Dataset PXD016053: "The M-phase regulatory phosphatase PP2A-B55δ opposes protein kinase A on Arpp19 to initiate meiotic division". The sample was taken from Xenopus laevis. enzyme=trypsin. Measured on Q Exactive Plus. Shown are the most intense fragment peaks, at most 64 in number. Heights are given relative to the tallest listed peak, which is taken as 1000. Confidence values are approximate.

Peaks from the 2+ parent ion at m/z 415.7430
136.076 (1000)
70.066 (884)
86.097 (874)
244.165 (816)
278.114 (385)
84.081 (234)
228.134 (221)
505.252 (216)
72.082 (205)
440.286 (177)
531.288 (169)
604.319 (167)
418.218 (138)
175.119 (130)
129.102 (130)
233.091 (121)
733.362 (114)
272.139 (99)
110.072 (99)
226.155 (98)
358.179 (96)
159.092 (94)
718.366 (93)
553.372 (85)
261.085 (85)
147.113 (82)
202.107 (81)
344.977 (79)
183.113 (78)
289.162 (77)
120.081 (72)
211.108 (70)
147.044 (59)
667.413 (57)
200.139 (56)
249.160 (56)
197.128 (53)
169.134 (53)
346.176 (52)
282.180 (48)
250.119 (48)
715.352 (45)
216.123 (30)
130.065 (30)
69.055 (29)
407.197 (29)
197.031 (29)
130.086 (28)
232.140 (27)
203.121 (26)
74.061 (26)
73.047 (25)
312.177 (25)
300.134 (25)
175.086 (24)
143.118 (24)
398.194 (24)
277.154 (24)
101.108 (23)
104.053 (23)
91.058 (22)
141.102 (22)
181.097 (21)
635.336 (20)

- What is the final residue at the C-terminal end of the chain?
  K, that is, lysine.

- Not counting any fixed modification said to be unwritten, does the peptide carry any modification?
  No modification to report.

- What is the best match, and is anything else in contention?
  {"YNIPVPK": "99%"}

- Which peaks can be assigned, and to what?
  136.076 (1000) imm Y
70.066 (884) imm P
86.097 (874) imm L/I
244.165 (816) y(2)
278.114 (385) b(2)
84.081 (234) imm K-NH3
228.134 (221) int(NI)
505.252 (216) ?
72.082 (205) imm V
440.286 (177) y(4)
531.288 (169) ?
604.319 (167) ?
418.218 (138) ?
175.119 (130) ?
129.102 (130) y(1)-H2O
233.091 (121) ?
733.362 (114) ?
272.139 (99) ?
110.072 (99) ?
226.155 (98) y(2)-H2O
358.179 (96) ?
159.092 (94) ?
718.366 (93) ?
553.372 (85) y(5)
261.085 (85) b(2)-NH3
147.113 (82) y(1)
202.107 (81) ?
344.977 (79) ?
183.113 (78) ?
289.162 (77) ?
120.081 (72) ?
211.108 (70) ?
147.044 (59) ?
667.413 (57) y(6)
200.139 (56) int(NI-CO)
249.160 (56) ?
197.128 (53) int(PV)
169.134 (53) int(PV-CO)
346.176 (52) ?
282.180 (48) ?
250.119 (48) a(2)
715.352 (45) ?
216.123 (30) ?
130.065 (30) ?
69.055 (29) ?
407.197 (29) ?
197.031 (29) ?
130.086 (28) y(1)-NH3
232.140 (27) ?
203.121 (26) ?
74.061 (26) ?
73.047 (25) ?
312.177 (25) ?
300.134 (25) ?
175.086 (24) ?
143.118 (24) ?
398.194 (24) ?
277.154 (24) ?
101.108 (23) imm K
104.053 (23) ?
91.058 (22) ?
141.102 (22) ?
181.097 (21) ?
635.336 (20) ?

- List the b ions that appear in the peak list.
  b2.

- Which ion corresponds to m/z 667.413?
  Assignment for m/z 667.413: y(6), i.e. the last 6 residues (NIPVPK), charge 1+.

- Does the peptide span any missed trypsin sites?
  Zero missed sites.

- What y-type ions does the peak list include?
  y1, y2, y4, y5 and y6.